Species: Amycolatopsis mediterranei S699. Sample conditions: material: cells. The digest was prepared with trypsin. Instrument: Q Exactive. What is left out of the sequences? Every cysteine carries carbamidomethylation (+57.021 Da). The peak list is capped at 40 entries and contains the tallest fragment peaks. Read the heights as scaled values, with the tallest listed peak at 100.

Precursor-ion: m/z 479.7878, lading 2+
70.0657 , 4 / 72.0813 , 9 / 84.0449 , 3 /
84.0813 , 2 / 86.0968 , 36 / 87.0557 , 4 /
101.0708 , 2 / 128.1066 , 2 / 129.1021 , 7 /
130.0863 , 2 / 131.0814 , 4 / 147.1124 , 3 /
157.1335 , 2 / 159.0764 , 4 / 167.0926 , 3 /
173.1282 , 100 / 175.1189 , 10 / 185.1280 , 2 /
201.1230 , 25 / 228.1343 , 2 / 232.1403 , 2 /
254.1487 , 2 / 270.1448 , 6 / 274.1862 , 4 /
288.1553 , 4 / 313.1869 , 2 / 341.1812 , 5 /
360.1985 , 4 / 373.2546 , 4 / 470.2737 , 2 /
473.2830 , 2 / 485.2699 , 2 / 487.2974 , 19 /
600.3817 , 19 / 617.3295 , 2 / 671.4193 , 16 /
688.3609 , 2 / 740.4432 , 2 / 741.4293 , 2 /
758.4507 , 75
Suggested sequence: SLSALNVVR
Probability correct: 0.99
Mods: none; Mass error: +0.3 ppm; Intensity explained: 89%; Cleavages seen: 7 of 8; Species: Amycolatopsis mediterranei; Measured neutral mass: 957.561 Da; Order not fixed by the main ion series: S1-L2
Assigned peaks: 72.0813 is imm V; 86.0968 is imm L/I; 87.0557 is imm N; 131.0814 is int SA-CO; 157.1335 is int AL-CO; 159.0764 is int SA; 173.1282 is a2; 175.1189 is y1; 185.1280 is int AL; 201.1230 is b2; 228.1343 is int LN; 270.1448 is b3-H2O; 274.1862 is y2; 288.1553 is b3; 313.1869 is int NVV; 341.1812 is b4-H2O; 373.2546 is y3; 470.2737 is y4-NH3; 487.2974 is y4; 600.3817 is y5; 671.4193 is y6; 740.4432 is y7-H2O; 741.4293 is y7-NH3; 758.4507 is y7